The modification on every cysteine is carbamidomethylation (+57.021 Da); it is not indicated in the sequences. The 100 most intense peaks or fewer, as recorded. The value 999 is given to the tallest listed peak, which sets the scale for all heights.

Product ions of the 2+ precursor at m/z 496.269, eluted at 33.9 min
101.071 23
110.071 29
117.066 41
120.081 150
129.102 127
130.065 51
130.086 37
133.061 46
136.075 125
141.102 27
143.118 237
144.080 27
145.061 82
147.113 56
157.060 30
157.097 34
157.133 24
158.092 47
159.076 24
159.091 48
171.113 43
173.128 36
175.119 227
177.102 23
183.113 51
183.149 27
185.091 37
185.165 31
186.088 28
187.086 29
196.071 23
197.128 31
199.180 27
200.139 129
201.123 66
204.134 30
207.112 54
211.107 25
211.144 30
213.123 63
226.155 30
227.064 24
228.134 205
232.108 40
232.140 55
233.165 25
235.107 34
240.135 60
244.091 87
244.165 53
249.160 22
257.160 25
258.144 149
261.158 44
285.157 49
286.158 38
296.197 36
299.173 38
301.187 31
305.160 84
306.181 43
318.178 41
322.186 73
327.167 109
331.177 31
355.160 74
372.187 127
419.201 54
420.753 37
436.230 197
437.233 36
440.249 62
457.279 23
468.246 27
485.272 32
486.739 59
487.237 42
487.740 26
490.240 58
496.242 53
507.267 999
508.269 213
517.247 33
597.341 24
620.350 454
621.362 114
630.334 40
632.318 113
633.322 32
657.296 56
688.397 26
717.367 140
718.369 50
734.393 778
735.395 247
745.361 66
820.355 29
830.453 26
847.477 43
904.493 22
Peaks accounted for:
175.12	y1 +R
322.19	y2 +F
436.23	y3 +N
507.27	y4 +A
620.35	y5 +I
734.39	y6 +N
847.48	y7 +L
904.49	y8 +G
145.06	b2 +SG
258.14	b3 +L
372.19	b4 +N
485.27	b5 +I
158.09	y1-NH3
305.16	y2-NH3
419.20	y3-NH3
490.24	y4-NH3
717.37	y6-NH3
830.45	y7-NH3
240.14	b3-H2O
355.16	b4-NH3
468.25	b5-NH3
117.07	a2
457.28	a5
143.12	GL-CO internal
171.11	GL internal
186.09	AN internal
200.14	LN-CO internal
228.13	LN internal
285.16	GLN internal
299.17	NIA internal
120.08	F immonium
437.23	y3 13C
508.27	y4 13C
718.37	y6-NH3 13C
735.40	y6 13C
Suggested sequence: SGLNIANFR (confidence 0.99)
Mods: none; Molecular formula: C43H70N14O13; Monoisotopic mass: 990.5247 Da; Backbone bonds with an ion: 8 of 8; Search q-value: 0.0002

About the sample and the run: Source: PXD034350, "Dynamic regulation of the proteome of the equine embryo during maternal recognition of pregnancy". Species sampled: Equus caballus. Digestion protease: trypsin. Run on Q Exactive HF, fragmented with HCD.